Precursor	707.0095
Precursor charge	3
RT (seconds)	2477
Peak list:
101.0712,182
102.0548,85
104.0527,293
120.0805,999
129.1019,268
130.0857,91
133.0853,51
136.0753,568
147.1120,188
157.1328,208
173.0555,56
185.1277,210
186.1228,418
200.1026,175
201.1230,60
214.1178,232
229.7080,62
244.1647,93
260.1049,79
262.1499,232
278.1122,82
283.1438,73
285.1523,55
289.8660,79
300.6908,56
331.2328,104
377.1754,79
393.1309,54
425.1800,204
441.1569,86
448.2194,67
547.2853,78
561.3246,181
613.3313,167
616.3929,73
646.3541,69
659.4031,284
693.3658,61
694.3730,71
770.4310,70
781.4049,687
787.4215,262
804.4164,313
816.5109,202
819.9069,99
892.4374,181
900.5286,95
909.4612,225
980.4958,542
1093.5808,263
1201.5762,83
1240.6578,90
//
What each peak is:
m/z 147.1120: y1+ +K
m/z 331.2328: y3+ +AL
m/z 561.3246: y5+ +TE
m/z 781.4049: y7+ +GY
m/z 909.4612: y8+ +Q
m/z 980.4958: y9+ +A
m/z 1093.5808: y10+ +I
m/z 1240.6578: y11+ +F
m/z 173.0555: b2+ +GD
m/z 129.1019: y1-H2O+
m/z 130.0857: y1-NH3+
m/z 892.4374: y8-NH3+
m/z 157.1328: internal IA-CO
m/z 185.1277: internal IA
m/z 186.1228: internal VN-CO
m/z 200.1026: internal QA
m/z 214.1178: internal VN
m/z 260.1049: internal MQ
m/z 278.1122: internal NY
m/z 285.1523: internal AVN
m/z 425.1800: internal NYF
m/z 448.2194: internal AVNY
m/z 101.0712: imm(Q)
m/z 102.0548: imm(E)
m/z 104.0527: imm(M)
m/z 120.0805: imm(F)
m/z 136.0753: imm(Y)
Top candidate: GDMQAVNYFIAQGYTEALK
Reliability: secure, 99%
Chemical formula: C95H143N23O30S
Monoisotopic mass: 2118.0092 Da
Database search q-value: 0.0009
Source protein: Protein QmcA (VC_0976, Q9KTC6)
Protein positions: 250-268
Protein's organism: Vibrio cholerae

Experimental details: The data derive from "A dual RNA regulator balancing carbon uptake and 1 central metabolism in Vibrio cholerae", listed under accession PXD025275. The sample is from Vibrio cholerae O1 biovar El Tor str. N16961. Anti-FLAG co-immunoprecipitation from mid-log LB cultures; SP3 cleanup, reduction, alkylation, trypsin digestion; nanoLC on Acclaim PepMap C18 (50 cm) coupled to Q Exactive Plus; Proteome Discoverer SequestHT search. Experimental condition: material: cell lysate immunoprecipitate; genotype: wild type with empty vector control; treatment: anti-FLAG pull-down; medium: LB; time: mid-log phase. Proteins were cut into peptides with trypsin. MS2 spectra: HCD, acquired on Q Exactive Plus.